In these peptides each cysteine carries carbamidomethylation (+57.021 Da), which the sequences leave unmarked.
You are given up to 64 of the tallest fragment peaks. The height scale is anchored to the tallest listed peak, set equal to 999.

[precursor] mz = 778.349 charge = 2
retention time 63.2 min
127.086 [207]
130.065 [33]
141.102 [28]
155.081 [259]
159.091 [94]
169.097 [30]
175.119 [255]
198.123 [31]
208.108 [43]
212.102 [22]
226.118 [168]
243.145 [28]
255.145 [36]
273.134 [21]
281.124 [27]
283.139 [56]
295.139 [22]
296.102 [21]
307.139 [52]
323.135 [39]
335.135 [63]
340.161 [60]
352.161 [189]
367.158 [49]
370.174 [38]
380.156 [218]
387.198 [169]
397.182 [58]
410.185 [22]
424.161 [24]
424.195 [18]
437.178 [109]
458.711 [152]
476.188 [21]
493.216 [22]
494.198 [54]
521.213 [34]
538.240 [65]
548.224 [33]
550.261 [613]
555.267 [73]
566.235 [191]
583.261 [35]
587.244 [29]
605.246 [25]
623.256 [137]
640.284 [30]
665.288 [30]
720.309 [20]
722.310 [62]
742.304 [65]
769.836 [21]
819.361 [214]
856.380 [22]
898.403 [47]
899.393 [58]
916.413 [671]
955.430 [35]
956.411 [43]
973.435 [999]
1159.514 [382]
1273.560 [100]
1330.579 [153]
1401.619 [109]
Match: GPAGNWGPPGDYPDR
Probability correct: 99%
Could also be: none found
Theoretical neutral mass: 1554.6852 Da; Intensity explained: 85%; Bonds covered: 12 of 14; Source protein: Protein PRRC2A (PRRC2A, P48634); Taxon: Homo sapiens; Measured neutral mass: 1554.683 Da
Ions assigned: 175.119 (y1+) | 387.198 (y3+) | 550.261 (y4+) | 665.288 (y5+) | 722.310 (y6+) | 819.361 (y7+) | 410.185 (y7++) | 916.413 (y8+) | 458.711 (y8++) | 973.435 (y9+) | 1159.514 (y10+) | 1273.560 (y11+) | 1330.579 (y12+) | 1401.619 (y13+) | 155.081 (b2+) | 226.118 (b3+) | 283.139 (b4+) | 397.182 (b5+) | 583.261 (b6+) | 640.284 (b7+) | 370.174 (y3-NH3+) | 898.403 (y8-H2O+) | 899.393 (y8-NH3+) | 955.430 (y9-H2O+) | 956.411 (y9-NH3+) | 208.108 (b3-H2O+) | 380.156 (b5-NH3+) | 566.235 (b6-NH3+) | 623.256 (b7-NH3+) | 720.309 (b8-NH3+) | 127.086 (a2+) | 198.123 (a3+) | 255.145 (a4+) | 555.267 (a6+) | 769.836 (prec-NH3++) | 141.102 (internal PA-CO) | 169.097 (internal PA) | 340.161 (internal PAGN) | 367.158 (internal PPGD) | 159.091 (immonium W)

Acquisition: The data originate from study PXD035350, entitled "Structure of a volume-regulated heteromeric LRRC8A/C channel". Organisms in this study: Homo sapiens and Mus musculus. Protein digestion was performed with trypsin. Instrument = Orbitrap Exploris 480.